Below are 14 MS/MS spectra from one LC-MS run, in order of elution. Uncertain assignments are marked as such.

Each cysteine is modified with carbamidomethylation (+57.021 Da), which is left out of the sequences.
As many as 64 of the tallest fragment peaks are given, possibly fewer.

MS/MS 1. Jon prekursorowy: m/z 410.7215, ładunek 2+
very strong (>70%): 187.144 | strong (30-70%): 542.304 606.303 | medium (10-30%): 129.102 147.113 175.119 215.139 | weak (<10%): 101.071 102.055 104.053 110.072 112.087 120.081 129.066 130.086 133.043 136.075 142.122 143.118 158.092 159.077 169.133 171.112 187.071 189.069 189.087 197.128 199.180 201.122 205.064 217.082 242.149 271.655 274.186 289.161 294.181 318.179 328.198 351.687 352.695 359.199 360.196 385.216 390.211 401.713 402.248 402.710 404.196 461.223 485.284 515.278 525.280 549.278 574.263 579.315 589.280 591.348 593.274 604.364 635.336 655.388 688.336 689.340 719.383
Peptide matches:
#1 TLGM[+15.9949]QVR: 99%
Explained intensity: 68%
Organism: Mus musculus
Residues the ladder does not order: none
Explained peaks: 175.12 y1+; 274.19 y2+; 402.25 y3+; 549.28 y4+; 606.30 y5+; 719.38 y6+; 360.20 y6++; 215.14 b2+; 158.09 y1-NH3+; 385.22 y3-NH3+; 485.28 y4-CH4SO+; 542.30 y5-CH4SO+; 589.28 y5-NH3+; 655.39 y6-CH4SO+; 328.20 y6-CH4SO++; 351.69 y6-NH3++; 197.13 b2-H2O+; 187.14 a2+; 401.71 parent-H2O++; 143.12 internal LG-CO; 171.11 internal LG; 205.06 internal GM[+15.9949]; 101.07 Imm-Q; 104.05 Imm-M; 112.09 Imm-R-NH3

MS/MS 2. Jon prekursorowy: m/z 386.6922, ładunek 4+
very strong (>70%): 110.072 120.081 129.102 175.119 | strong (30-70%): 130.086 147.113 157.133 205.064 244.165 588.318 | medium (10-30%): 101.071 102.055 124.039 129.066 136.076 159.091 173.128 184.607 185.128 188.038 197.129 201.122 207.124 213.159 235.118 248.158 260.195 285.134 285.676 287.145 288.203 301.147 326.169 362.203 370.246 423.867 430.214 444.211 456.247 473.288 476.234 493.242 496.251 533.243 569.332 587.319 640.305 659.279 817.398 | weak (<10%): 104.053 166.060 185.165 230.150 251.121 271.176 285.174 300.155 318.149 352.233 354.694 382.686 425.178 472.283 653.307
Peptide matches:
#1 KFHEQPHFMNTK: 90%
Explained intensity: 38%
Organism: Mus musculus
Residues the ladder does not order: K1-H7
Explained peaks: 147.11 y1+; 248.16 y2+; 362.20 y3+; 493.24 y4+; 640.31 y5+; 129.10 y1-H2O+; 130.09 y1-NH3+; 230.15 y2-H2O+; 653.31 b5-NH3+; 444.21 b7-NH3++; 101.07 Imm-Q; 102.06 Imm-E; 104.05 Imm-M; 110.07 Imm-H; 120.08 Imm-F

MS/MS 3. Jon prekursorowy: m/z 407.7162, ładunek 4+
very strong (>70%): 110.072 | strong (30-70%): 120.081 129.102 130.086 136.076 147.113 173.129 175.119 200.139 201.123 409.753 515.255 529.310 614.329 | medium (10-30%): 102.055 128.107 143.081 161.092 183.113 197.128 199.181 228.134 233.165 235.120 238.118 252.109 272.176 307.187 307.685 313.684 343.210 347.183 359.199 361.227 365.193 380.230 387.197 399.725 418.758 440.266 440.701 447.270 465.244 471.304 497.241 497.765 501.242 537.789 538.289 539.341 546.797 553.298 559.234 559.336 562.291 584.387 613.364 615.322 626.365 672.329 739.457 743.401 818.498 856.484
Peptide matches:
#1 VTSTEEYPHLKPAR: 99%
Explained intensity: 30%
Residues the ladder does not order: V1-T2, S3-Y7, P12-A13
Explained peaks: 175.12 y1+; 343.21 y3+; 471.30 y4+; 584.39 y5+; 361.23 y6++; 818.50 y7+; 409.75 y7++; 201.12 b2+; 546.80 y9-H2O++; 183.11 b2-H2O+; 173.13 a2+; 102.06 Imm-E; 110.07 Imm-H; 136.08 Imm-Y

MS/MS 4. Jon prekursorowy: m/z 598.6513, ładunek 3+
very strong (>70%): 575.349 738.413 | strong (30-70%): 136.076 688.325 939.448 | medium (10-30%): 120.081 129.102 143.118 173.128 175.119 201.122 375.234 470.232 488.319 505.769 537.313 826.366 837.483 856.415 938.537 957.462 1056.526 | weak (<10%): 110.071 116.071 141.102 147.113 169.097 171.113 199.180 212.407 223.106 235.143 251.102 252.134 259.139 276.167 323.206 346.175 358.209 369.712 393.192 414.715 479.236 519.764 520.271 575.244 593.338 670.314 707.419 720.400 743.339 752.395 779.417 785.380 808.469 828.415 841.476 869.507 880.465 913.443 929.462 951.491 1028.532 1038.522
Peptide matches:
#1 LSDRTDPATVYSLVTR: 99%
Explained intensity: 74%
Organism: Mus musculus
Residues the ladder does not order: L1-S2, D3-D6
Explained peaks: 175.12 y1+; 276.17 y2+; 375.23 y3+; 488.32 y4+; 575.35 y5+; 738.41 y6+; 369.71 y6++; 837.48 y7+; 938.54 y8+; 201.12 b2+; 688.33 b6+; 785.38 b7+; 393.19 b7++; 856.42 b8+; 957.46 b9+; 479.24 b9++; 1056.53 b10+; 259.14 y2-NH3+; 358.21 y3-NH3+; 720.40 y6-H2O+; 670.31 b6-H2O+; 939.45 b9-H2O+; 470.23 b9-H2O++; 1038.52 b10-H2O+; 519.76 b10-H2O++; 173.13 a2+; 828.42 a8+; 929.46 a9+; 1028.53 a10+; 141.10 internal PA-CO; 169.10 internal PA; 223.11 internal YS-CO; 251.10 internal YS; 136.08 Imm-Y

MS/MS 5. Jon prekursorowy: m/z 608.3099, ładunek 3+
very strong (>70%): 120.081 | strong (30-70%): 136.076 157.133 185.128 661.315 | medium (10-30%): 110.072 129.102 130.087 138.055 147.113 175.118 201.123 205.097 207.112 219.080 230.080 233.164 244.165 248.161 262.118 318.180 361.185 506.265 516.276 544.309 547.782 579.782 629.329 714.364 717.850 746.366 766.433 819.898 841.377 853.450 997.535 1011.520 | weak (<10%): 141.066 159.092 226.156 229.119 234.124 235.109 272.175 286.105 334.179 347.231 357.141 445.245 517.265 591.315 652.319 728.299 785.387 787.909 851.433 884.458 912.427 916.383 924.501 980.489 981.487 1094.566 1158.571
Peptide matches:
#1 ALFGLYM[+15.9949]SASHIASNPK: 99%
Explained intensity: 62%
Organism: Mus musculus
Residues the ladder does not order: A1-L2, S10-I12, S14-N15
Explained peaks: 147.11 y1+; 244.17 y2+; 445.25 y4+; 516.28 y5+; 853.45 y8+; 924.50 y9+; 1011.52 y10+; 506.27 y10++; 1158.57 y11+; 579.78 y11++; 661.32 y12++; 717.85 y13++; 746.37 y14++; 819.90 y15++; 185.13 b2+; 129.10 y1-H2O+; 130.09 y1-NH3+; 226.16 y2-H2O+; 547.78 y11-CH4SO++; 714.36 y14-CH4SO++; 157.13 a2+; 205.10 internal FG; 318.18 internal LFG; 334.18 internal GLY; 110.07 Imm-H; 120.08 Imm-F; 136.08 Imm-Y

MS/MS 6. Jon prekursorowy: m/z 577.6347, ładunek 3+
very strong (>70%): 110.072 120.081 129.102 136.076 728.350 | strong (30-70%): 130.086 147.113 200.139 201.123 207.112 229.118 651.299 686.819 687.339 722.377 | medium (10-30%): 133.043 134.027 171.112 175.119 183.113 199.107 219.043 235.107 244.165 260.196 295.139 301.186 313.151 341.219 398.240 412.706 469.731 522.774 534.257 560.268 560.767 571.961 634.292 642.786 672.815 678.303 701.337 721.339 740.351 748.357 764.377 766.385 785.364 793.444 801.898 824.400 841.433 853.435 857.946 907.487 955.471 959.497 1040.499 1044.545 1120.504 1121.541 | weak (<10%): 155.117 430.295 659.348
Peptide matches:
#1 KACDLVHNFTDAVIK: 99%
Explained intensity: 58%
Organism: Mus musculus
Residues the ladder does not order: C3-V6, F9-D11
Explained peaks: 147.11 y1+; 260.20 y2+; 430.30 y4+; 793.44 y7+; 907.49 y8+; 1044.55 y9+; 522.77 y9++; 766.39 y13++; 801.90 y14++; 200.14 b2+; 687.34 b6+; 824.40 b7+; 412.71 b7++; 469.73 b8++; 651.30 b11++; 686.82 b12++; 129.10 y1-H2O+; 130.09 y1-NH3+; 183.11 b2-NH3+; 534.26 b9-H2O++; 642.79 b11-NH3++; 678.30 b12-NH3++; 659.35 a6+; 571.96 parent-NH3+++; 171.11 internal AV; 201.12 internal DL-CO; 229.12 internal DL; 110.07 Imm-H; 120.08 Imm-F; 133.04 Imm-C(cam)

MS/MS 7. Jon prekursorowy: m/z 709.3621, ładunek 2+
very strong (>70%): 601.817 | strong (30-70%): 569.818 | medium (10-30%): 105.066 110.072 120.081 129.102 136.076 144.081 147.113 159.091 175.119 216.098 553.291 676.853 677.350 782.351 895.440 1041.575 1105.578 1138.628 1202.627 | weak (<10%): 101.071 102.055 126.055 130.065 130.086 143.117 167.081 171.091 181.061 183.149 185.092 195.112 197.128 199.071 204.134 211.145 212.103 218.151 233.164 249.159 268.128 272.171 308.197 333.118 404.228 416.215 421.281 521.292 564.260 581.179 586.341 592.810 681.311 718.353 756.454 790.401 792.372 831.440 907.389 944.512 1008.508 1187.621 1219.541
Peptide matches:
#1 SQPPLLTLM[+15.9949]MDR: 55%
#2 SQPPLLTLMM[+15.9949]DR: 40%
The site of the modification is ambiguous.
Organism: Mus musculus
Explained peaks (first sequence): 175.12 y1+; 681.31 y5+; 782.35 y6+; 895.44 y7+; 1105.58 y9+; 553.29 y9++; 1202.63 y10+; 601.82 y10++; 216.10 b2+; 718.35 y6-CH4SO+; 831.44 y7-CH4SO+; 1041.58 y9-CH4SO+; 521.29 y9-CH4SO++; 1138.63 y10-CH4SO+; 569.82 y10-CH4SO++; 592.81 y10-H2O++; 199.07 b2-NH3+; 308.20 internal PPL; 421.28 internal PPLL; 101.07 Imm-Q

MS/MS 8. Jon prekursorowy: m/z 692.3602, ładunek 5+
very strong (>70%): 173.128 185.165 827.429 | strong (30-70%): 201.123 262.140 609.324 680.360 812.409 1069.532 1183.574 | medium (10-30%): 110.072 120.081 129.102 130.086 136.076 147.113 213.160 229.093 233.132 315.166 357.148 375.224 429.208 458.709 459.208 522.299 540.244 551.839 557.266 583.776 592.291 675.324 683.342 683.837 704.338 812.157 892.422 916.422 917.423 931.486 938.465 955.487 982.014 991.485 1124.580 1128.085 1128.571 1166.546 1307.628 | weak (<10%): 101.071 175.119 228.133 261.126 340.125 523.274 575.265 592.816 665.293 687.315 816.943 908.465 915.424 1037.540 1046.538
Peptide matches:
#1 LVSGIQHPGSAGVYETTQHFMDIKEHLHVVK: 90%
Explained intensity: 32%
Organism: Mus musculus
Residues the ladder does not order: L1-V2, S3-H7, P8-Y14, T17-Q18, H19-D22, I23-H28
Explained peaks: 147.11 y1+; 173.13 y3++; 551.84 y9++; 816.94 y13++; 931.49 y15++; 982.01 y16++; 1046.54 y17++; 908.47 y24+++; 213.16 b2+; 129.10 y1-H2O+; 130.09 y1-NH3+; 1037.54 y17-H2O++; 185.17 a2+; 228.13 internal AGV; 101.07 Imm-Q; 110.07 Imm-H; 120.08 Imm-F; 136.08 Imm-Y
Probable co-eluting peptide: SLNNQFASFIDK (2+), giving 201.12 b2+; 262.14 y2+; 315.17 b3+; 375.22 y3+; 429.21 b4+; 557.27 b5+; 609.32 y5+; 680.36 y6+; 704.34 b6+; 827.43 y7+; 955.49 y8+; 1069.53 y9+; 1183.57 y10+

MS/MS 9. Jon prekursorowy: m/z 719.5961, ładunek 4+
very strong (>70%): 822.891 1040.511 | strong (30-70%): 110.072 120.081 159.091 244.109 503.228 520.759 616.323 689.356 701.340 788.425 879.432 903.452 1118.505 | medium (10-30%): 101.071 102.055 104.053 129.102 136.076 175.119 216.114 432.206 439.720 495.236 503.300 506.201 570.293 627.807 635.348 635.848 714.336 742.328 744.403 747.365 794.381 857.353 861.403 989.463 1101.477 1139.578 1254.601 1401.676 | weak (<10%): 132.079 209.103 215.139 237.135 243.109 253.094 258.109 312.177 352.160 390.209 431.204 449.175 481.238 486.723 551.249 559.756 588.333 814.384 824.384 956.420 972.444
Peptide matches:
#1 FFHAIMNQEIGWFDVHDVGELNTR: 99%
Explained intensity: 84%
Residues the ladder does not order: F1-H3, A4-I5, G19-L21, N22-T23
Explained peaks: 175.12 y1+; 390.21 y3+; 689.36 y6+; 788.43 y7+; 903.45 y8+; 1040.51 y9+; 520.76 y9++; 1139.58 y10+; 570.29 y10++; 1254.60 y11+; 627.81 y11++; 1401.68 y12+; 701.34 y12++; 794.38 y13++; 822.89 y14++; 879.43 y15++; 432.21 b3+; 616.32 b5+; 747.37 b6+; 861.40 b7+; 431.20 b7++; 989.46 b8+; 495.24 b8++; 1118.51 b9+; 559.76 b9++; 814.38 y14-NH3++; 972.44 b8-NH3+; 486.72 b8-NH3++; 1101.48 b9-NH3+; 551.25 b9-NH3++; 588.33 a5+; 209.10 internal HA; 216.11 internal GW-CO; 237.14 internal VH; 243.11 internal NQ; 244.11 internal GW; 253.09 internal HD; 258.11 internal QE; 352.16 internal DVH; 506.20 internal GWFD; 101.07 Imm-Q; 102.06 Imm-E; 104.05 Imm-M; 110.07 Imm-H; 120.08 Imm-F; 159.09 Imm-W

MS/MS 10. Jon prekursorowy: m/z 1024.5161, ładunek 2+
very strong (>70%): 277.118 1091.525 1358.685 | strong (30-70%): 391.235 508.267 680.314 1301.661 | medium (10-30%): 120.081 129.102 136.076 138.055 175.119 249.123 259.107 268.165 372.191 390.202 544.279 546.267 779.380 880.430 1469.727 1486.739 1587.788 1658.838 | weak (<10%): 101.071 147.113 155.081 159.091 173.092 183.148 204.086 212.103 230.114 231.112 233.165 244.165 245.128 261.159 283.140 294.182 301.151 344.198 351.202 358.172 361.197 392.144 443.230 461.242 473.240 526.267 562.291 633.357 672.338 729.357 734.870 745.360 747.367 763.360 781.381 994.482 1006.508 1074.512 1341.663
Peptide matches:
#1 EFIATQGPLPNTVGDFWR: 99%
Explained intensity: 80%
Organism: Mus musculus
Residues the ladder does not order: E1-F2, P8-L9, G14-D15
Explained peaks: 175.12 y1+; 361.20 y2+; 508.27 y3+; 680.31 y5+; 779.38 y6+; 880.43 y7+; 994.48 y8+; 1091.53 y9+; 546.27 y9++; 1301.66 y11+; 1358.69 y12+; 1486.74 y13+; 1587.79 y14+; 1658.84 y15+; 277.12 b2+; 390.20 b3+; 461.24 b4+; 562.29 b5+; 747.37 b7+; 1341.66 y12-NH3+; 1469.73 y13-NH3+; 734.87 y13-H2O++; 259.11 b2-H2O+; 372.19 b3-H2O+; 443.23 b4-H2O+; 544.28 b5-H2O+; 672.34 b6-H2O+; 729.36 b7-H2O+; 249.12 a2+; 155.08 internal GP; 173.09 internal AT; 212.10 internal PN; 230.11 internal TQ; 233.17 internal FI-CO; 261.16 internal FI; 268.17 internal GPL; 283.14 internal QGP; 301.15 internal ATQ; 358.17 internal ATQG; 101.07 Imm-Q; 120.08 Imm-F; 159.09 Imm-W

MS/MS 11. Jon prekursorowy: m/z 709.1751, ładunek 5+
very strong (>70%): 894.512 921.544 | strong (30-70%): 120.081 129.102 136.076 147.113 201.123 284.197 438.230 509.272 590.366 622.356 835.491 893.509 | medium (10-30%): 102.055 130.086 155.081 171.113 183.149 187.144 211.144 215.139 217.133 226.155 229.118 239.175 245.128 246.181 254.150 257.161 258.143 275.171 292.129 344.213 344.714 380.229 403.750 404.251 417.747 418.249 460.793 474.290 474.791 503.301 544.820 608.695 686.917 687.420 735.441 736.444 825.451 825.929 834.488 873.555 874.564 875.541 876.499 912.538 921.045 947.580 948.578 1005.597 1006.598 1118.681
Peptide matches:
#1 VENSYGKPFRPDLFLETADEKELEVYLLVK: 60%
Explained peaks: 147.11 y1+; 246.18 y2+; 825.45 y14++; 229.12 b2+; 129.10 y1-H2O+; 130.09 y1-NH3+; 544.82 y9-NH3++; 201.12 a2+; 102.06 Imm-E; 120.08 Imm-F; 136.08 Imm-Y
Probable co-eluting peptide: LGIPGPKPLPFLGTILAYQK (3+), giving 171.11 b2+; 275.17 y2+; 284.20 b3+; 509.27 y4+; 622.36 y5+; 735.44 y6+; 873.56 b9+; 893.51 y8+; 1006.60 y9+

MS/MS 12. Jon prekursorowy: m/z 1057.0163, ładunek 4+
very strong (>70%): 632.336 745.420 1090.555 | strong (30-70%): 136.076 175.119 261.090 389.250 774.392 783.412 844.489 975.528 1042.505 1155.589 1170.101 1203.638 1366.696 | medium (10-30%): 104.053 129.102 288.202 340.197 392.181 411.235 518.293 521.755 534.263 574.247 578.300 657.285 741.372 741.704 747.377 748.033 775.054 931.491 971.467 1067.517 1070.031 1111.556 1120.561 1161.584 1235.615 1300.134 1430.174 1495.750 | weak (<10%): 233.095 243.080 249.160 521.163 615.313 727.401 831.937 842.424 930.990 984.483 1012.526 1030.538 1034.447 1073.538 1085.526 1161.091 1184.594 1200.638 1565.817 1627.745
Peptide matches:
#1 KLQDEIDEALPNKAPPTYDTVMEMEYLDMVLNETLR: 99%
Explained intensity: 85%
Organism: Mus musculus
Residues the ladder does not order: K1-I6, P11-N12, K13-A14, P16-T17
Explained peaks: 175.12 y1+; 288.20 y2+; 389.25 y3+; 518.29 y4+; 632.34 y5+; 745.42 y6+; 844.49 y7+; 975.53 y8+; 1090.56 y9+; 1203.64 y10+; 1495.75 y12+; 1085.53 y28+++; 727.40 b6+; 842.42 b7+; 971.47 b8+; 1042.51 b9+; 521.76 b9++; 1155.59 b10+; 578.30 b10++; 1366.70 b12+; 1565.82 b14+; 783.41 b14++; 831.94 b15++; 930.99 b17++; 1012.53 b18++; 1070.03 b19++; 1120.56 b20++; 747.38 b20+++; 1170.10 b21++; 1235.62 b22++; 1300.13 b23++; 1430.17 b25++; 615.31 y5-NH3+; 1073.54 y9-NH3+; 1111.56 b20-H2O++; 1161.09 b21-H2O++; 1161.58 b21-NH3++; 233.10 internal ME-CO; 243.08 internal ME-H2O; 261.09 internal ME; 340.20 internal PNK; 392.18 internal YLD; 411.24 internal PNKA; 574.25 internal PPTYD; 104.05 Imm-M; 136.08 Imm-Y; 931.49 b17++ isotope

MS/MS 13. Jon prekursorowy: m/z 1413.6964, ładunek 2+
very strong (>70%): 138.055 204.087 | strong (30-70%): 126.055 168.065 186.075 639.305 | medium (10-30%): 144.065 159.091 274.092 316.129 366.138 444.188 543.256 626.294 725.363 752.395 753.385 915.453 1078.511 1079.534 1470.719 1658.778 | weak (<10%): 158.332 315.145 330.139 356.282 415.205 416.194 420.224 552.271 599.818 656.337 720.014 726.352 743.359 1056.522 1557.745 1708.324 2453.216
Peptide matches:
#1 GAWEVISIEALTSDYLYYISNQYK: 90%
Explained intensity: 33%
Organism: Mus musculus
Residues the ladder does not order: G1-W3, I8-A10, L11-L16, N21-K24
Explained peaks: 552.27 y4+; 639.31 y5+; 752.40 y6+; 915.45 y7+; 1078.51 y8+; 315.15 b3+; 444.19 b4+; 543.26 b5+; 656.34 b6+; 743.36 b7+; 1056.52 b10+; 420.22 y3-H2O+; 725.36 b7-H2O+; 416.19 a4+; 330.14 internal SNQ; 159.09 Imm-W

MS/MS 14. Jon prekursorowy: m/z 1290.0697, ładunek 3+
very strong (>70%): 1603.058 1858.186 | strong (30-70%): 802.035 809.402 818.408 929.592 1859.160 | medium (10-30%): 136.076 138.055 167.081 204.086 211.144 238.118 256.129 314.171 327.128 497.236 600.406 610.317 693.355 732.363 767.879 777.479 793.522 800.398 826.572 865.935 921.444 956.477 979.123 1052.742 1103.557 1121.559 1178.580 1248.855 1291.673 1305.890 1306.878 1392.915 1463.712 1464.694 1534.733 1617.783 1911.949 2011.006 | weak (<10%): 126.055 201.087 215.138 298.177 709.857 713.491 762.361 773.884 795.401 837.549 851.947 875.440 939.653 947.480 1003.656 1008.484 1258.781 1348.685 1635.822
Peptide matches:
#1 AELIEHPMSIGLGDATLYVPSAPLSGPVLILILNILK: 99%
Explained intensity: 77%
Organism: Mus musculus
Residues the ladder does not order: A1-E2, I4-H6, P7-M8, L17-Y18, P20-S21, P23-L24, P27-V28, L33-K37
Explained peaks: 600.41 y5+; 713.49 y6+; 826.57 y7+; 939.65 y8+; 1052.74 y9+; 1248.86 y11+; 1305.89 y12+; 1392.92 y13+; 1603.06 y15+; 802.04 y15++; 837.55 y16++; 1858.19 y18+; 929.59 y18++; 979.12 y19++; 201.09 b2+; 314.17 b3+; 693.36 b6+; 921.44 b8+; 1008.48 b9+; 1121.56 b10+; 1178.58 b11+; 1291.67 b12+; 1348.69 b13+; 1463.71 b14+; 732.36 b14++; 1534.73 b15+; 767.88 b15++; 1635.82 b16+; 818.41 b16++; 1911.95 b18+; 956.48 b18++; 2011.01 b19+; 793.52 y15-NH3++; 1103.56 b10-H2O+; 1617.78 b16-H2O+; 809.40 b16-H2O++; 865.94 b17-H2O++; 947.48 b18-H2O++; 211.14 internal PL; 215.14 internal TL; 238.12 internal PSA-H2O; 256.13 internal PSA; 298.18 internal PLS; 136.08 Imm-Y

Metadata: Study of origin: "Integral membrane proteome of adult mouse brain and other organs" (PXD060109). The sample was taken from Mus musculus. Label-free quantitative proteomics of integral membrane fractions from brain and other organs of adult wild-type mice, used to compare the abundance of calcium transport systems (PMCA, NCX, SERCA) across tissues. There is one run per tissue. Sample details: genotype: wild type; material: intestine; extract: integral membrane fraction (carbonate-extracted); time: adult. For digestion, trypsin was used.